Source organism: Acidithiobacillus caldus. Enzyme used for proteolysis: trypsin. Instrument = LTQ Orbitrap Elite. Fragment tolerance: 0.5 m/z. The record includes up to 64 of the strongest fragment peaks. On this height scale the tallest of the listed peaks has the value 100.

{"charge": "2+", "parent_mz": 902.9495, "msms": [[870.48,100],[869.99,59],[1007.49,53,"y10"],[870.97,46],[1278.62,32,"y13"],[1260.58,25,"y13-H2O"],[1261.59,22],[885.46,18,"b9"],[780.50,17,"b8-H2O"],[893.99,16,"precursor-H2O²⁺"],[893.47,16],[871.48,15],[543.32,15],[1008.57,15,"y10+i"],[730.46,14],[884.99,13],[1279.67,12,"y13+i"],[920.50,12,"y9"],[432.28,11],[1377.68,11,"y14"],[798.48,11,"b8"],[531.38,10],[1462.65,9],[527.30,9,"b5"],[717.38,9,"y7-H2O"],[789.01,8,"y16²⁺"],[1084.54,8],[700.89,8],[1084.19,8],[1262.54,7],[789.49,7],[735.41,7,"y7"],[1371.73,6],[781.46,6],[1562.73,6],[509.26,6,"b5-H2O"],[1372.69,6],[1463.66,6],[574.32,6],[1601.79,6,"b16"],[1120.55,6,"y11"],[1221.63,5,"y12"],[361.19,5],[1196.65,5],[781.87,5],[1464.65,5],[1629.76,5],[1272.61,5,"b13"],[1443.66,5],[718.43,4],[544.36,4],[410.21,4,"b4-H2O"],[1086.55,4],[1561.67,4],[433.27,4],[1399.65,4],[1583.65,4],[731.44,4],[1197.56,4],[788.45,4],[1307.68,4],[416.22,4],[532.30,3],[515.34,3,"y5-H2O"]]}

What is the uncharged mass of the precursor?
Neutral mass: 1803.884 Da; formula: (m/z − 1.00728) × 2.

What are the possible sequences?
EVAQVGTISANSDESIGK
Conf.: 99%
Could also be: none in contention

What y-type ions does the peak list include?
y7, y9, y10, y11, y12, y13, y14 and y16.

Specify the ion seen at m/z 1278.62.
m/z: 1278.62 | Ion: y13 | Description: the last 13 residues (GTISANSDESIGK), charge 1+

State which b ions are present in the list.
b5, b8, b9, b13 and b16.